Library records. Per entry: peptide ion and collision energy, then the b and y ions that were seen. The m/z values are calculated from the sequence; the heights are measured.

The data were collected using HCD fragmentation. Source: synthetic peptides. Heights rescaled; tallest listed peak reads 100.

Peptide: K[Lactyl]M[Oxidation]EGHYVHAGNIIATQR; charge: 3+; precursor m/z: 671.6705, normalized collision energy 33
588.35(100) (y5)
943.53(97) (y9)
872.49(97) (y8)
1080.59(59) (y10)
475.26(58) (y4)
535.74(44) (b8(2+))
933.41(43) (b7)
833.43(40) (y15(2+))
540.80(39) (y10(2+))
656.79(34) (b11(2+))
175.12(29) (y1)
815.47(28) (y7)
1179.66(23) (y11)
701.43(22) (y6)
348.16(19) (b2)
768.91(18) (y14(2+))
740.39(17) (y13(2+))
404.23(15) (y3)
1342.72(15) (y12)
599.77(14) (b10(2+))
834.35(14) (b6)
571.26(13) (b9(2+))
906.94(11) (y16(2+))
477.20(11) (b3)
713.33(7) (b12(2+))
590.33(6) (y11(2+))
303.18(5) (y2)
467.21(5) (b7(2+))

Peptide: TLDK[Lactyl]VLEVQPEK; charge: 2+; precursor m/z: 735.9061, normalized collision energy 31
373.21(100) (y3)
147.11(100) (y1)
842.46(91) (y7)
330.17(48) (b3)
629.35(47) (b5)
941.53(46) (y8)
530.28(44) (b4)
729.38(44) (y6)
598.33(42) (b10(2+))
215.14(38) (b2)
1256.67(34) (y10)
501.27(30) (y4)
276.16(19) (y2)
600.34(16) (y5)
871.48(10) (b7)
1141.65(8) (y9)
571.33(8) (y9(2+))
1324.70(6) (b11)
365.19(6) (y6(2+))

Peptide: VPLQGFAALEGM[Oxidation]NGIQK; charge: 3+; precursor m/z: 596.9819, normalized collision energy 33
784.44(100) (b8)
763.38(89) (y7)
713.40(69) (b7)
147.11(63) (y1)
892.42(55) (y8)
559.32(34) (y5)
275.17(30) (y2)
642.36(23) (b6)
445.28(23) (y4)
197.13(18) (b2)
897.52(18) (b9)
706.36(15) (y6)
1005.50(11) (y9)
438.27(11) (b4)
495.29(8) (b5)
388.26(6) (y3)

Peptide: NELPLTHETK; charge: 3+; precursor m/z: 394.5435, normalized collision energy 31
413.23(100) (y7(2+))
147.11(61) (y1)
615.31(30) (y5)
248.16(17) (y2)
514.26(10) (y4)
469.77(10) (y8(2+))
357.18(9) (b3)
728.39(7) (y6)
244.09(6) (b2)
825.45(6) (y7)
454.23(5) (b4)
257.63(4) (y4(2+))
534.29(2) (y9(2+))
668.36(2) (b6)

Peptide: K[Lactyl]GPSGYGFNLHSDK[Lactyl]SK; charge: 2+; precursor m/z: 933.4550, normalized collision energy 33
636.32(100) (y5)
773.38(100) (y6)
1204.60(93) (y10)
804.89(75) (y14(2+))
1424.68(55) (y12)
258.14(55) (b2)
434.26(52) (y3)
1000.51(49) (y8)
833.40(36) (y15(2+))
886.46(35) (y7)
355.20(33) (b3)
234.14(31) (y2)
1511.71(31) (y13)
1367.66(30) (y11)
549.29(28) (y4)
1147.57(23) (y9)
1608.77(20) (y14)
1230.59(18) (b11)
1432.65(17) (b13)
499.25(16) (b5)
756.36(15) (y13(2+))
147.11(15) (y1)
662.31(14) (b6)
712.84(14) (y12(2+))
442.23(13) (b4)
1665.79(12) (y15)
866.40(8) (b8)
684.33(8) (y11(2+))
980.45(7) (b9)
1317.62(7) (b12)

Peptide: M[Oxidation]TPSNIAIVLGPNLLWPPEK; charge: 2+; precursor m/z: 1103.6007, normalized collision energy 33
470.26(100) (y4)
373.21(15) (y3)
1150.63(15) (y10)
656.34(13) (y5)
1263.71(10) (y11)
660.30(9) (b6)
1362.78(7) (y12)
1546.90(7) (y14)
249.09(7) (b2)
1093.60(7) (y9)
731.34(4) (b7)
1475.86(4) (y13)
547.22(3) (b5)
844.42(3) (b8)
943.49(2) (b9)
147.11(2) (y1)
276.16(2) (y2)
1659.98(2) (y15)
769.42(1) (y6)

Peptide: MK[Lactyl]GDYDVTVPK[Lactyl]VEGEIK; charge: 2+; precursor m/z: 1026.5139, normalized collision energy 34
260.20(100) (y2)
971.54(96) (y8)
147.11(35) (y1)
332.16(24) (b2)
1171.66(23) (y10)
575.30(18) (y5)
504.21(16) (b4)
1270.73(14) (y11)
674.37(14) (y6)
1385.75(13) (y12)
389.19(12) (b3)
1070.61(9) (y9)
446.26(8) (y4)

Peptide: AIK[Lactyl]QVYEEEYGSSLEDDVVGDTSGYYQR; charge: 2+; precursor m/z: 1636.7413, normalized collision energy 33
1046.45(100) (y9)
874.41(81) (y7)
385.24(69) (b3)
1145.52(47) (y10)
513.30(31) (b4)
612.37(25) (b5)
773.36(23) (y6)
466.24(23) (y3)
1359.62(23) (y12)
1244.59(21) (y11)
686.33(21) (y5)
989.43(21) (y8)
175.12(19) (y1)
1474.64(17) (y13)
1803.80(16) (y16)
1603.69(16) (y14)
1947.86(14) (y18)
303.18(12) (y2)
629.30(11) (y4)
775.43(11) (b6)
1162.56(9) (b9)
1716.77(8) (y15)
1033.52(7) (b8)
904.48(6) (b7)
185.13(5) (b2)

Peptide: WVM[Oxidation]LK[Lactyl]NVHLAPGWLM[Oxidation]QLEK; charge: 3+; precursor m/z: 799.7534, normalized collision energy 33
1117.57(100) (y9)
147.11(51) (y1)
1188.61(49) (y10)
559.29(33) (y9(2+))
1301.69(27) (y11)
1438.75(26) (y12)
286.15(24) (b2)
769.41(19) (y13(2+))
433.19(19) (b3)
276.16(18) (y2)
548.78(18) (b8(2+))
810.92(14) (b13(2+))
1020.52(14) (y8)
719.88(13) (y12(2+))
867.46(13) (b14(2+))
959.50(11) (b7)

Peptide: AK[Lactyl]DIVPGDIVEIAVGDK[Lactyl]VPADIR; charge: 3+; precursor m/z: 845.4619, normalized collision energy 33
571.31(100) (y10(2+))
571.32(100) (y5)
288.20(87) (y2)
1042.55(86) (y9)
599.34(41) (b5)
387.19(40) (b3)
1141.62(33) (y10)
500.27(30) (b4)
1212.66(28) (y11)
870.50(24) (y7)
670.39(24) (y6)
272.16(23) (b2)
985.53(20) (y8)
981.53(20) (b9)
868.44(16) (b8)
1209.64(15) (b11)
175.12(15) (y1)
540.80(10) (b10(2+))
491.27(10) (b9(2+))
1325.74(8) (y12)
982.53(7) (b18(2+))
1454.78(7) (y13)
403.23(5) (y3)
1080.59(4) (b10)
434.72(4) (b8(2+))
696.39(4) (b6)
605.32(3) (b11(2+))
1553.85(3) (y14)
1322.72(3) (b12)
1393.76(2) (b13)
286.16(2) (y5(2+))
661.86(2) (b12(2+))
474.27(2) (y4)
968.52(1) (y18(2+))
697.38(1) (b13(2+))
753.41(1) (b7)

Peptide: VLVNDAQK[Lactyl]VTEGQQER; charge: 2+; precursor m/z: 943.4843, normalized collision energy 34
847.39(100) (y7)
946.46(70) (y8)
1146.57(65) (y9)
213.16(64) (b2)
617.30(47) (y5)
1274.63(42) (y10)
1345.67(38) (y11)
175.12(36) (y1)
1574.74(34) (y13)
746.34(27) (y6)
1460.70(23) (y12)
432.22(15) (y3)
304.16(11) (y2)
1673.81(10) (y14)
312.23(7) (b3)
560.28(6) (y4)
940.51(4) (b8)

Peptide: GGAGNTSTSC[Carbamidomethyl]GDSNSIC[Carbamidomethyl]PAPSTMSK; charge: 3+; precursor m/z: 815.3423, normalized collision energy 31
818.41(100) (y8)
978.44(91) (y9)
650.32(77) (y6)
357.15(15) (b5)
466.23(12) (y4)
721.35(12) (y7)
365.19(12) (y3)
1091.52(12) (y10)
409.71(11) (y8(2+))
234.14(10) (y2)
489.72(10) (y9(2+))
147.11(9) (y1)
325.66(5) (y6(2+))
1065.39(5) (b12)
1178.55(5) (y11)
1626.61(5) (b17)
243.11(4) (b4)
1466.58(4) (b16)
546.26(4) (y10(2+))
458.20(4) (b6)
1353.50(3) (b15)
1292.60(3) (y12)
1379.63(2) (y13)
1494.66(2) (y14)
646.80(2) (y12(2+))
589.78(2) (y11(2+))
893.34(1) (b10)
646.28(1) (b8)
115.05(1) (b2)
1798.74(1) (y17)

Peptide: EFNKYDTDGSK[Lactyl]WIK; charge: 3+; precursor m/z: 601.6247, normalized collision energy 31
147.11(100) (y1)
260.20(32) (y2)
790.45(17) (y6)
905.47(14) (y7)
646.39(11) (y4)
733.42(11) (y5)
679.30(6) (b11(2+))
1006.52(6) (y8)
446.28(6) (y3)
277.12(5) (b2)
763.88(5) (y12(2+))
453.24(3) (y7(2+))
395.73(2) (y6(2+))
323.70(2) (y4(2+))
1284.61(2) (y10)
391.16(1) (b3)
367.22(1) (y5(2+))
1121.55(1) (y9)
642.81(1) (y10(2+))
1157.47(1) (b10)
1070.44(1) (b9)

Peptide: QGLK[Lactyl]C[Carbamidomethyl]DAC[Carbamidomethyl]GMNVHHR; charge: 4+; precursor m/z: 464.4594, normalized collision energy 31
425.71(100) (y7(2+))
175.12(83) (y1)
449.24(61) (y3)
299.17(59) (b3)
312.18(55) (y2)
499.29(54) (b4)
250.15(42) (b4(2+))
662.35(41) (y5)
548.31(33) (y4)
397.20(28) (y6(2+))
331.68(19) (y5(2+))
850.41(19) (y7)
186.09(15) (b2)
225.12(10) (y3(2+))
503.21(7) (b8(2+))
793.39(6) (y6)
274.66(4) (y4(2+))
598.76(4) (y10(2+))
659.32(2) (b5)